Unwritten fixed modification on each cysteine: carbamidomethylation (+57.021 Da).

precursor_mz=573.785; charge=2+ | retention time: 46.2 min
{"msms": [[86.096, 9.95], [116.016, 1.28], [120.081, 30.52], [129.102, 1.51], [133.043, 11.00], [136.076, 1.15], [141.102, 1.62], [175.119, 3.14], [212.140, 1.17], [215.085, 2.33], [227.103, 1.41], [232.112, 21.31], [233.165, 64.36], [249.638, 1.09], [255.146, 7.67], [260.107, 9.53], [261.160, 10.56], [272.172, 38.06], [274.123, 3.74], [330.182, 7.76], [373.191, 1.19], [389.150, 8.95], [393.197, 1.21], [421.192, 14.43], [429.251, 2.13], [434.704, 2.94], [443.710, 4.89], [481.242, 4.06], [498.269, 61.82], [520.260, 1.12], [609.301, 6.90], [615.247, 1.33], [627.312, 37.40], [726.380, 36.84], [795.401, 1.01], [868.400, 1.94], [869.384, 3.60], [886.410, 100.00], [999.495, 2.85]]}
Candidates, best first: {"FICVEPEPR": 0.99}
Modified residues: only the fixed ones; Theoretical neutral mass: 1145.5539 Da; Explained intensity: 96%; Cleavages seen: 7 of 8; Measured neutral mass: 1145.555 Da; Residues the ladder does not order: P6-E7
Marked peaks: 86.096 immonium L/I; 120.081 immonium F; 133.043 immonium C(cam); 175.119 y_1; 227.103 int EP; 232.112 int CV-CO; 233.165 a_2; 249.638 y_4++; 255.146 y_2-NH3; 260.107 int CV; 261.160 b_2; 272.172 y_2; 274.123 int IC; 373.191 int ICV; 389.150 int CVE; 393.197 a_3; 421.192 b_3; 434.704 y_7-H2O++; 443.710 y_7++; 481.242 y_4-NH3; 498.269 y_4; 520.260 b_4; 609.301 y_5-H2O; 627.312 y_5; 726.380 y_6; 868.400 y_7-H2O; 869.384 y_7-NH3; 886.410 y_7; 999.495 y_8

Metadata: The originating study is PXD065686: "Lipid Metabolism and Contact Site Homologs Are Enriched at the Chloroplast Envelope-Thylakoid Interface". This one is from Lathyrus oleraceus. Pea chloroplasts were lysed, and membranes were separated on discontinuous then continuous sucrose gradients. Fractions were TCA-precipitated, gel-loaded and digested in-gel with trypsin. Peptides were run by nano-LC-MS/MS on a CSH C18 column with an Orbitrap Eclipse and searched with Mascot. Sample details: material: chloroplast membrane fraction; extract: sucrose gradient membrane fraction, in-gel tryptic digest. Proteins were cut into peptides with trypsin. MS instrument: Orbitrap Eclipse.